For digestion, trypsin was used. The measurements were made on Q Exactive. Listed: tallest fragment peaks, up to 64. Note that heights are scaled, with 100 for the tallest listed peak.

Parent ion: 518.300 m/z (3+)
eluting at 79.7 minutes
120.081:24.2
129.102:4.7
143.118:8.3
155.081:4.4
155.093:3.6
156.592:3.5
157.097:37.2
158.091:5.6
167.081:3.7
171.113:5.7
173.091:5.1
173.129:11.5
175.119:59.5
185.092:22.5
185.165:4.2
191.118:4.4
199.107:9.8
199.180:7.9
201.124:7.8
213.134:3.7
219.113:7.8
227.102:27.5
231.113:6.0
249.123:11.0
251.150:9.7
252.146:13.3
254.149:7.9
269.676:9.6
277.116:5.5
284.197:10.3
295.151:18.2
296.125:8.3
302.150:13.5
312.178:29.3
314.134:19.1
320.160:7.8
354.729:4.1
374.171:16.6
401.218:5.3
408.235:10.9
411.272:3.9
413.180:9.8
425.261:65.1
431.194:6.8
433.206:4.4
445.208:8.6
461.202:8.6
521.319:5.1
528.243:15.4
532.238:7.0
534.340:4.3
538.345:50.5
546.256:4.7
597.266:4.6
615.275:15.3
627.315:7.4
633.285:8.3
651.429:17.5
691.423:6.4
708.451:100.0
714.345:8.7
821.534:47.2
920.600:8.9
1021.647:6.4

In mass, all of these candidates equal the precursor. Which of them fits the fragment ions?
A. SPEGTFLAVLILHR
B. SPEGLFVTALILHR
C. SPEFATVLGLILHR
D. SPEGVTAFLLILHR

Chosen: C (SPEFATVLGLILHR). The number of matched b and y ions is 12 for A, 10 for B, 19 for C and 10 for D.

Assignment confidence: 99%
Explained peaks: immonium F = 120.081; int. LG-CO = 143.118; int. AT-H2O = 155.081; y2++ = 156.592; a2 = 157.097; y1-NH3 = 158.091; b2-H2O = 167.081; int. LG = 171.113; int. AT = 173.091; int. TV-CO = 173.129; y1 = 175.119; b2 = 185.092; int. FA-CO = 191.118; int. PE-CO = 199.107; int. TV = 201.124; y3++ = 213.134; int. FA = 219.113; int. PE = 227.102; int. EF-CO = 249.123; int. LH = 251.150; y4++ = 269.676; int. EF = 277.116; int. LGL = 284.197; y2-NH3 = 295.151; b3-H2O = 296.125; int. FAT-H2O = 302.150; y2 = 312.178; b3 = 314.134; int. FAT = 320.160; y6++ = 354.729; int. PEF = 374.171; y3-NH3 = 408.235; y7++ = 411.272; y3 = 425.261; a4 = 433.206; int. PEFA = 445.208; b4 = 461.202; y4-NH3 = 521.319; b5 = 532.238; y4 = 538.345; int. PEFAT = 546.256; b6-H2O = 615.275; b6 = 633.285; y5 = 651.429; y6-NH3 = 691.423; y6 = 708.451; b7-H2O = 714.345; y7 = 821.534; y8 = 920.600; y9 = 1021.647